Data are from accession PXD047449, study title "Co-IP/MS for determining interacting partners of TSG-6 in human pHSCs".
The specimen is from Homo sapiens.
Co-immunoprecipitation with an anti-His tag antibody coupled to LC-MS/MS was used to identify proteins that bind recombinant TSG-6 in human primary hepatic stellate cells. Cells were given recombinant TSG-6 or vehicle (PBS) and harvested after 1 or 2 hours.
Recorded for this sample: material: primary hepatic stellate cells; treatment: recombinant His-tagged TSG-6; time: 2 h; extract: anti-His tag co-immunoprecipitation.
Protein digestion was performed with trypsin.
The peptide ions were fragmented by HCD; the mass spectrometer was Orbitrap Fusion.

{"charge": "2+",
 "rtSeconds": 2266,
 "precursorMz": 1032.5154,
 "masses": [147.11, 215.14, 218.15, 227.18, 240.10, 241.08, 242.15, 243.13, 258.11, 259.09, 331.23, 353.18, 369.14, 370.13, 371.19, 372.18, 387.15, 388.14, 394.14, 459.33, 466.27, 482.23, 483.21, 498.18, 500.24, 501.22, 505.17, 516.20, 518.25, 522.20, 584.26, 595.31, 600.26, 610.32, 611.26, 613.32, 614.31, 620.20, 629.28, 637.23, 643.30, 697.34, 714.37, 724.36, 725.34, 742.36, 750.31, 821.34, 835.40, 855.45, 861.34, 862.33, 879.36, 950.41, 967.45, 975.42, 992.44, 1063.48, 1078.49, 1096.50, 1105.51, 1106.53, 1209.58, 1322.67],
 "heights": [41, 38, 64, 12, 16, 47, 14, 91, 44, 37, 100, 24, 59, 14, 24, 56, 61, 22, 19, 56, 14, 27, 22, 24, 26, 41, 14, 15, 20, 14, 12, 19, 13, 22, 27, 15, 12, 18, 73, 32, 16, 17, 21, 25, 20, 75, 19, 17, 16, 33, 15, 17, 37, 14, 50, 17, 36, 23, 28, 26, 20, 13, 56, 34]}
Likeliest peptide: LEEEQIILEDQNC(triox)KLAK - 85%
Calculated mass: 2063.0093 Da | Error: +3.4 ppm | Share of listed intensity explained: 72% | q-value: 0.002 | From protein: Myosin-9 (MYH9, P35579) | Protein's organism: Homo sapiens
Peaks accounted for:
331.23 y3
243.13 b2
742.36 b6
629.28 b5
218.15 y2
387.15 int. EEQ
369.14 int. EEQ-18
459.33 y4
372.18 b3
1209.58 y10
967.45 y8
241.08 int. EE-18
258.11 int. EQ
147.11 y1
501.22 b4
215.14 a2
259.09 int. EE
1322.67 y11
855.45 b7
1078.49 y9-18
500.24 int. EEQI
1096.50 y9
353.18 int. EQI-18
371.19 int. EQI
388.14 int. EEE
610.32 y5
483.21 b4-18
714.37 a6
725.34 b6-17
394.14 int. NC(triox)K
240.10 int. EQ-18
835.40 y7-17
516.20 int. EEEQ
242.15 int. QI
522.20 int. QNC(triox)K
227.18 int. II